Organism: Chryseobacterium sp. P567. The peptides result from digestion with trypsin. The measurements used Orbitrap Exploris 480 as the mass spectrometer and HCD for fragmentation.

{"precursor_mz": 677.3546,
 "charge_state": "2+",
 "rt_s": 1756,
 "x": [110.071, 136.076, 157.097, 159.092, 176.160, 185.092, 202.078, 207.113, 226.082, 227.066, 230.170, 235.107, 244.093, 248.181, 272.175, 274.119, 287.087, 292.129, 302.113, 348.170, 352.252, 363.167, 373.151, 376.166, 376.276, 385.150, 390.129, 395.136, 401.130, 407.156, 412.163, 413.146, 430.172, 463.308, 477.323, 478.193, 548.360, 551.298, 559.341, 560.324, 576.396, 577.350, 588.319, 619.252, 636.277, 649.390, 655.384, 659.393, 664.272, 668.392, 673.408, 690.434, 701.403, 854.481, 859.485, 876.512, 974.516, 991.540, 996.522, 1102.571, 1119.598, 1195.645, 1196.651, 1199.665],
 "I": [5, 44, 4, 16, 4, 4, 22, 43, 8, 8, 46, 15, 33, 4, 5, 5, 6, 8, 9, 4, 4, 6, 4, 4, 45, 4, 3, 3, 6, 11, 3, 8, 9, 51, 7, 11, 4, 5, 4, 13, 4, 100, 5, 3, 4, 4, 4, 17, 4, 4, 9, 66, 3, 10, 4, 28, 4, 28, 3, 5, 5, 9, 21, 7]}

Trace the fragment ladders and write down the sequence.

The precursor, m/z 677.3546 with charge state 2+, has neutral mass 1352.695 Da.

The y series is read from the C-terminus and starts from water plus a proton (19.018):
y1 376.276: +357.258 = K(+229.16)
y2 463.308: +87.032 = S
y3 577.350: +114.042 = N
y4 690.434: +113.084 = L/I
y5 876.512: +186.078 = W
y6 991.540: +115.028 = D
y7 1119.598: +128.058 = Q
From the last y ion to the intact peptide (MH+): 234.10 = a mass that would fit A + Y, or F + S, or H + P

b series, N-terminal residue first, counted from a proton (1.007):
b2 235.107: +234.100 = a mass that would fit A + Y, or F + S, or H + P
b3 363.167: +128.060 = Q
b4 478.193: +115.026 = D
b5 664.272: +186.079 = W

From these steps alone: (234.100 Da)QDWLNSK(tmt). L = Leu or Ile.

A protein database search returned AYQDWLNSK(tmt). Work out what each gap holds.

AY weighs 234.100, for the gap of 234.100.
Calculated mass 1352.693 Da; observed 1352.695 Da.

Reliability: 99%
Ion assignments: [(136.076, "immonium Y"), (159.092, "immonium W"), (207.113, "a_2"), (230.170, "intact tag"), (235.107, "b_2"), (244.093, "int QD"), (274.119, "int DW-CO"), (292.129, "int YQ"), (302.113, "int DW"), (363.167, "b_3"), (376.276, "y_1"), (407.156, "int YQD"), (430.172, "int QDW"), (463.308, "y_2"), (478.193, "b_4"), (551.298, "y_7-H2O++"), (559.341, "y_3-H2O"), (560.324, "y_3-NH3"), (577.350, "y_3"), (636.277, "a_5"), (664.272, "b_5"), (673.408, "y_4-NH3"), (690.434, "y_4"), (859.485, "y_5-NH3"), (876.512, "y_5"), (974.516, "y_6-NH3"), (991.540, "y_6"), (1102.571, "y_7-NH3"), (1119.598, "y_7")]